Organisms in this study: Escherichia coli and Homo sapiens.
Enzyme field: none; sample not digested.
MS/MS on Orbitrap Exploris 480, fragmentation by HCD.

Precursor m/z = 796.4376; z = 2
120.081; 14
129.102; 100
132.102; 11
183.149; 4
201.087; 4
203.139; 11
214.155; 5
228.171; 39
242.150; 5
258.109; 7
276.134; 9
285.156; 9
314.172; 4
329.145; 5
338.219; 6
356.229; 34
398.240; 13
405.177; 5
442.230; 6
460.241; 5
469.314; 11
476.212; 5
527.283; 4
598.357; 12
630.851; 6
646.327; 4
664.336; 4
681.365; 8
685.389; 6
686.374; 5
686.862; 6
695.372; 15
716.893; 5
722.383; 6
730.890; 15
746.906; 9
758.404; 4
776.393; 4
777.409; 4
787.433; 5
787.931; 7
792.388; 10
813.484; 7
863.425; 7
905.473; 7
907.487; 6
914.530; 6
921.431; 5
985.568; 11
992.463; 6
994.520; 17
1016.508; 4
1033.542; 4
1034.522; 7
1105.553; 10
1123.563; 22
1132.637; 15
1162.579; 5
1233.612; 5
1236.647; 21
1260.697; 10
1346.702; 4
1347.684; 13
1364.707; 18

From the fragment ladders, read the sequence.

Precursor m/z 796.4376 at 2+ works out to 1590.861 Da neutral mass.

The y-ion series, read from the C-terminus, with a start of 19.018 (water plus a proton):
y1 132.102: +113.084 = L/I
y2 203.139: +71.037 = A
y4 460.241: +257.102 = possibly A + W, or E + Q
y ion 907.487: +447.246 = an unassigned stretch
y ion 994.520: +87.033 = S
y ion 1123.563: +129.043 = E
y ion 1236.647: +113.084 = L/I
y ion 1364.707: +128.060 = Q
Delta mass, final y ion to intact peptide (MH+): 227.16 = possibly K + V

From a start of one proton (1.007), the b ions read from the N-terminal end:
b2 228.171: +227.164 = possibly K + V
b3 356.229: +128.058 = Q
b4 469.314: +113.085 = L/I
b5 598.357: +129.043 = E
b6 685.389: +87.032 = S
b7 813.484: +128.095 = K
b8 914.530: +101.046 = T
b9 985.568: +71.038 = A
b10 1132.637: +147.069 = F
b11 1260.697: +128.060 = Q
End of the b ladder to MH+ - H2O: 313.16 = an unassigned stretch

Joining the ladders at b 1260.697 and y 203.139: 129.04 = E

From these steps alone: (227.164 Da)QLESKTAFQEAL. Leu and Ile weigh the same, so both are written L.

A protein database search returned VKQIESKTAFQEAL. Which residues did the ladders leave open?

227.164 = VK (calculated 227.163)
Peptide mass: 1590.862 Da (calculated).

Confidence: confident
What each peak is: 228.171 [b2], 356.229 [b3], 1123.563 [y10], 1236.647 [y11], 1364.707 [y12], 994.520 [y9], 695.372 [b12++], 730.890 [b13++], 1132.637 [b10], 120.081 [immonium F], 1347.684 [y12-NH3], 398.240 [b7-H2O++], 598.357 [b5], 132.102 [y1], 985.568 [b9], 469.314 [b4], 203.139 [y2], 1260.697 [b11], 1105.553 [y10-H2O], 276.134 [internal FQ], 746.906 [y13++], 258.109 [internal QE], 787.931 [prec-NH3++], 813.484 [b7], 907.487 [y8], 630.851 [b11++], 686.862 [b12-NH3++], 722.383 [b13-NH3++], 442.230 [y4-H2O], 914.530 [b8], 685.389 [b6], 338.219 [b3-H2O], 686.374 [b12-H2O++], 787.433 [prec-H2O++], 405.177 [internal FQE], 242.150 [internal QI], 214.155 [internal QI-CO], 460.241 [y4], 476.212 [internal AFQE], 329.145 [internal QEA], 314.172 [y3-H2O], 1346.702 [y12-H2O], 201.087 [internal EA]